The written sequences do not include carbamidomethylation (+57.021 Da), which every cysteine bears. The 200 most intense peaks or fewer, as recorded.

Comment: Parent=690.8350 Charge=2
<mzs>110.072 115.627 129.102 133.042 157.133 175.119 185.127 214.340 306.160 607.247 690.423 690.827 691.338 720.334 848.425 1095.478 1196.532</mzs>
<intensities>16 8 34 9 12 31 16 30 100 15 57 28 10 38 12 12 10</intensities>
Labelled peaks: y(1) +R at 175.119; y(2) +M at 306.160; y(5) +EGD at 607.247; y(6) +I at 720.334; y(7) +K at 848.425; y(9) +SC at 1095.478; y(10) +T at 1196.532; b(2) +IA at 185.127; a(2) at 157.133; precursor^2+ at 690.827; C(cam) immonium at 133.042
Proposed peptide: IATSCKIEGDMR
Confidence: 99%
Modified residues: only the fixed ones | Chemical formula: C55H97N17O20S2 | Calculated monoisotopic mass: 1379.6537 Da | Precursor mass error: +1.2 ppm | Bonds covered: 7 of 11 | Residues whose order the peaks leave open: I1-A2, S4-C5, E8-D10

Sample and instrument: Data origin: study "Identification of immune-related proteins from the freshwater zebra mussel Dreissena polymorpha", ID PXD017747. The sample comes from Dreissena polymorpha. Proteolysis was carried out with trypsin. Tandem mass spectra were obtained on Q Exactive HF.